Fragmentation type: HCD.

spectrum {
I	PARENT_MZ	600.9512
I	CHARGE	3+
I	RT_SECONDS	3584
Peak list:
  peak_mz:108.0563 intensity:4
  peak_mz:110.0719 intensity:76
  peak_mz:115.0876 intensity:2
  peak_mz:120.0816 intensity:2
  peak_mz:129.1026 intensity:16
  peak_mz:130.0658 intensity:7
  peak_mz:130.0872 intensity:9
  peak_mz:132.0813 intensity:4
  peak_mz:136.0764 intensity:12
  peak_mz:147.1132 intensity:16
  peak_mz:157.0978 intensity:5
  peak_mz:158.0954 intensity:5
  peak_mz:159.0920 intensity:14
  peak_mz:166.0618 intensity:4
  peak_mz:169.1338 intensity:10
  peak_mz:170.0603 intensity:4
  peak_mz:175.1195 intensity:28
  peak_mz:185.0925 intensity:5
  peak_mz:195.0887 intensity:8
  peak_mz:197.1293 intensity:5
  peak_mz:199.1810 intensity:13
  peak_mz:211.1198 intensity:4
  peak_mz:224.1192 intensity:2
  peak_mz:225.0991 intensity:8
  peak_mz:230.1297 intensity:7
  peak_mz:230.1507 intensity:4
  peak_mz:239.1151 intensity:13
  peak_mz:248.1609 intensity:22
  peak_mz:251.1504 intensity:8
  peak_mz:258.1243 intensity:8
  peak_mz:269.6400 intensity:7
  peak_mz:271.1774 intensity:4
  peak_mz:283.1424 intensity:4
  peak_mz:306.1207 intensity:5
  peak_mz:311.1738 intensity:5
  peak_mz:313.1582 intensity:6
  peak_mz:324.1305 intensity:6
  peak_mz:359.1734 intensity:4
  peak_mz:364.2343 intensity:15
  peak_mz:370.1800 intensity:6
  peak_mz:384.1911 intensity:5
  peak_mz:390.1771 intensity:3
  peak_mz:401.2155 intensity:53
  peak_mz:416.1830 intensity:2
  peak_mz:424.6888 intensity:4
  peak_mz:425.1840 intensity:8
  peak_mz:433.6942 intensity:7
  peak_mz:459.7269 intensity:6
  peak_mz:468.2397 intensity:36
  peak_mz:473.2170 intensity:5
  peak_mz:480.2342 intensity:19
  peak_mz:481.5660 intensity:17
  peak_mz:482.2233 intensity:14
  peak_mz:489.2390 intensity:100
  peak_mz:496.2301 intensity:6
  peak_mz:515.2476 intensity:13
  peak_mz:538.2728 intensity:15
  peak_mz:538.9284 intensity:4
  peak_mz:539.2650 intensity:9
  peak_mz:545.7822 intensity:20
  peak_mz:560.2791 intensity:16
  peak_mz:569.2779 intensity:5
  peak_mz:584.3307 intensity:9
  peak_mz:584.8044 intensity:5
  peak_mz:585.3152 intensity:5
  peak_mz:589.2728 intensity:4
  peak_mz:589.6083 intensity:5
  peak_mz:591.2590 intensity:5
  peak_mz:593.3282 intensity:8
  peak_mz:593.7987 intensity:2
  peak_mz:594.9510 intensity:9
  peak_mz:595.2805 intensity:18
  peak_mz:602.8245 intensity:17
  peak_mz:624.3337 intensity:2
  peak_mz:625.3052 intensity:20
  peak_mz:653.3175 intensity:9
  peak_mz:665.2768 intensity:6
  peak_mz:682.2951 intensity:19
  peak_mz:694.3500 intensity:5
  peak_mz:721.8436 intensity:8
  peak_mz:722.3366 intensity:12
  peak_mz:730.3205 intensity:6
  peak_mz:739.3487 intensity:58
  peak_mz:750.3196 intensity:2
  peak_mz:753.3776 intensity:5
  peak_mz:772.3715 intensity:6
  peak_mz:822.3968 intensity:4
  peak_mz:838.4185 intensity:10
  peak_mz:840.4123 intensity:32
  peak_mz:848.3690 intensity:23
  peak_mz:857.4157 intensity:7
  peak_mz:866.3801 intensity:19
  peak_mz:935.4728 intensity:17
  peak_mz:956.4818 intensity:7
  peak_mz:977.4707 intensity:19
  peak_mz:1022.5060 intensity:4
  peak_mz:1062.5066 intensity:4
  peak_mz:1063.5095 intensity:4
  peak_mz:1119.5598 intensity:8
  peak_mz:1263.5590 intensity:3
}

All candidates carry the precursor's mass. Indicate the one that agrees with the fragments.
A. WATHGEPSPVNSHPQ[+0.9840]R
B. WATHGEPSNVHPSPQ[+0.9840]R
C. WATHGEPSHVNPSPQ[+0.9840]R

Candidate A: WATHGEPSPVNSHPQ[+0.9840]R. b and y ions with a match: 27 for A, 17 for B and 17 for C.

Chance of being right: 0.99
Peak annotations:
110.0719  imm(H)
157.0978  internal PS-CO
158.0954  y1-NH3
159.0920  imm(W)
169.1338  internal PV-CO
175.1195  y1
185.0925  internal PS
195.0887  internal HG
197.1293  internal PV
211.1198  internal TH-CO
225.0991  internal SH
230.1297  a2
239.1151  internal TH
258.1243  b2
269.6400  y4++
306.1207  internal HGE-H2O
311.1738  internal PVN
313.1582  y5++
324.1305  internal HGE
359.1734  b3
370.1800  y6++
384.1911  y3-NH3
390.1771  b7++
401.2155  y3
424.6888  b8-H2O++
433.6942  b8++
459.7269  y8-NH3++
468.2397  y8++
473.2170  b9-H2O++
481.5660  y13+++
482.2233  b9++
496.2301  b4
515.2476  y14+++
538.2728  y4
538.9284  y15+++
560.2791  y10++
594.9510  precursor-H2O+++
595.2805  precursor-NH3+++
625.3052  y5
653.3175  y12++
682.2951  b6
721.8436  y13++
739.3487  y6
772.3715  y14++
838.4185  y7
848.3690  b8-H2O
866.3801  b8
935.4728  y8
1022.5060  y9
1062.5066  b10
1063.5095  b10 isotope
1119.5598  y10
1263.5590  b12